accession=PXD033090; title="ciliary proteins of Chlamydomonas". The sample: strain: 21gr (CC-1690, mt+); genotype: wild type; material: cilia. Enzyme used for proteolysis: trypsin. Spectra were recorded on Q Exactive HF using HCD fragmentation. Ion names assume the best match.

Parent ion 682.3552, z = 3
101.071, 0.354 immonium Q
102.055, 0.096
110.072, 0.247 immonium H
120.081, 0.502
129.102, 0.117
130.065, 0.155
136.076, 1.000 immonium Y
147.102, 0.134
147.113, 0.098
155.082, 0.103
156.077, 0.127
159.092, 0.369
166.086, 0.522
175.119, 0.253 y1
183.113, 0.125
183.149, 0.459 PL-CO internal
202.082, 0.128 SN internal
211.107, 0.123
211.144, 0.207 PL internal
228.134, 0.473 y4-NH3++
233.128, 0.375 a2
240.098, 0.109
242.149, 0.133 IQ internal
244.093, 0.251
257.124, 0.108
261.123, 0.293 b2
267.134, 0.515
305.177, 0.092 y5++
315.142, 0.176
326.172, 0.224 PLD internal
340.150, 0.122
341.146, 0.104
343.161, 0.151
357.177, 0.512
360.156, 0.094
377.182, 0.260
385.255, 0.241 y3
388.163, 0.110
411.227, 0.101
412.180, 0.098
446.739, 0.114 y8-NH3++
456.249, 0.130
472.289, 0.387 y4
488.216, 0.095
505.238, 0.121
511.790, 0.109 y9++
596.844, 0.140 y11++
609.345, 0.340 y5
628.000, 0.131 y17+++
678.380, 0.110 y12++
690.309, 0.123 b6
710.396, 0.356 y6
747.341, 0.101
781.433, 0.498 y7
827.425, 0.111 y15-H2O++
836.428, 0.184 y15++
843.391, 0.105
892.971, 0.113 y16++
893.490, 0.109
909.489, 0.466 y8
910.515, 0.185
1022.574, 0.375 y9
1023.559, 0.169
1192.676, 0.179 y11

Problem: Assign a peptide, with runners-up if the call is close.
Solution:
  YPLDSNYGIIQATHSPLR (confidence 99%)